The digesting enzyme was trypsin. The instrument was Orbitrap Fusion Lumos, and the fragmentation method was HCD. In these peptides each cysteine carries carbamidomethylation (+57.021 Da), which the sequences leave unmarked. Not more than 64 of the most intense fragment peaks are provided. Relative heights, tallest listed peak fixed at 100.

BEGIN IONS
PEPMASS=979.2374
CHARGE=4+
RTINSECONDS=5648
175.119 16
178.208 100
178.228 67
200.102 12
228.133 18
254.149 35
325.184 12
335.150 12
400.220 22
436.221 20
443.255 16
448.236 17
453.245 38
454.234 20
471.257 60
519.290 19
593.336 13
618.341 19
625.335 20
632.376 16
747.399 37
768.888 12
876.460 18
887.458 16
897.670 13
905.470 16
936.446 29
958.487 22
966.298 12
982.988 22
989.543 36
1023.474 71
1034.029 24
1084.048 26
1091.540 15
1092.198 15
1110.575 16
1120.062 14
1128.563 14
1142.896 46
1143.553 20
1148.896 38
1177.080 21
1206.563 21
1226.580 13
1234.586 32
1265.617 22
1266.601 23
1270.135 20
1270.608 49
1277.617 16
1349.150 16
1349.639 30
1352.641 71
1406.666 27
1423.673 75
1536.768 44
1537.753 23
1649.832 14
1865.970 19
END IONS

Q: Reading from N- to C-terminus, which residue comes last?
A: The residue is arginine (R).

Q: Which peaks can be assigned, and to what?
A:
- y1+, 175.119
- internal-QA, 200.102
- internal-VQ, 228.133
- b3-H2O+, 254.149
- y2+, 335.150
- b4+, 400.220
- y3+, 448.236
- b5-H2O+, 453.245
- b5-NH3+, 454.234
- b5+, 471.257
- internal-PGPPGL, 519.290
- y5+, 618.341
- b7+, 625.335
- y13++, 768.888
- b10+, 876.460
- y8+, 936.446
- b11+, 989.543
- y9+, 1023.474
- y19++, 1084.048
- y21++, 1177.080
- y22++, 1234.586
- y10+, 1265.617
- y25++, 1349.150
- y11+, 1352.641
- y26++, 1406.666
- y12+, 1423.673
- y13+, 1536.768

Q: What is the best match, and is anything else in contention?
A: ATVQAPGPPGLLDGTADDATTVDTLLASK(gg)SSCAGLLCR (prob. 0.99)

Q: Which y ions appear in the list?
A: y1, y2, y3, y5, y8, y9, y10, y11, y12, y13, y19, y21, y22, y25 and y26.

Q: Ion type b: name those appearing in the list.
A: b4, b5, b7, b10 and b11.

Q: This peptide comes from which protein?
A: Integrator complex assembly factor BRAT1 (BRAT1, Q6PJG6), residues 330 to 367.